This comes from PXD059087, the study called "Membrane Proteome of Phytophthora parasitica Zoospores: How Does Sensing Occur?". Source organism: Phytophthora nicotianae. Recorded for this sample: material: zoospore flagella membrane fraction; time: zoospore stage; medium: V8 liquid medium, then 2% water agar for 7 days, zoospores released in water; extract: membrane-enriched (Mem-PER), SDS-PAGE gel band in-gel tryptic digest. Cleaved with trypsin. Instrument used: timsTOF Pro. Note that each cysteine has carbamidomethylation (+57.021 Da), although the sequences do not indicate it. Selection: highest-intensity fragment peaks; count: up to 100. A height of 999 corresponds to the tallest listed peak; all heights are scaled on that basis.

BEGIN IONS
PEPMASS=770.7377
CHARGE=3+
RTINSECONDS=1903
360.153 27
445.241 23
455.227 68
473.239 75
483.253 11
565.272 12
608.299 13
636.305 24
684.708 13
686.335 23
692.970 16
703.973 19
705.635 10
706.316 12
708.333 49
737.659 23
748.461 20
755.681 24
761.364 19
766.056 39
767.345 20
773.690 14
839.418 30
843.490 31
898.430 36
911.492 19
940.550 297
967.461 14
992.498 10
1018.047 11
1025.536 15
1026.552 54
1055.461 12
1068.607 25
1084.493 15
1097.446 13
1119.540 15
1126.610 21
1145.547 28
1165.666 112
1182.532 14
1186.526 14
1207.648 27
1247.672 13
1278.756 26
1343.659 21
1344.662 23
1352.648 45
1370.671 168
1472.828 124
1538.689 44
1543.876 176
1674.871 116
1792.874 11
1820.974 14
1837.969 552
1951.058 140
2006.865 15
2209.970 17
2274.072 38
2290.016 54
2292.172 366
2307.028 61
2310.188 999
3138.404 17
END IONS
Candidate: SGNTIYMAGHLPQPAGGDLILGK (99%)
Theoretical neutral mass: 2309.1838 Da; Precursor error: +3.2 ppm; Matched intensity: 47%; Bonds covered: 11 of 22; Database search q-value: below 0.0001; Neutral mass: 2309.191 Da; Order not fixed by the main ion series: S1-N3, G9-H10, A15-K23
Annotation: y18 at 1837.969 | y10 at 940.550 | y16 at 1543.876 | b13 at 1370.671 | y19 at 1951.058 | y15 at 1472.828 | y12 at 1165.666 | b5 at 473.239 | b5-H2O at 455.227 | y20²⁺ at 1026.552 | b13-H2O at 1352.648 | y9 at 843.490 | b11 at 1145.547 | b4 at 360.153 | y13 at 1278.756 | y11 at 1068.607 | b6 at 636.305 | a5 at 445.241 | b7 at 767.345 | b15-NH3²⁺ at 761.364 | y20³⁺ at 684.708 | y20-NH3²⁺ at 1018.047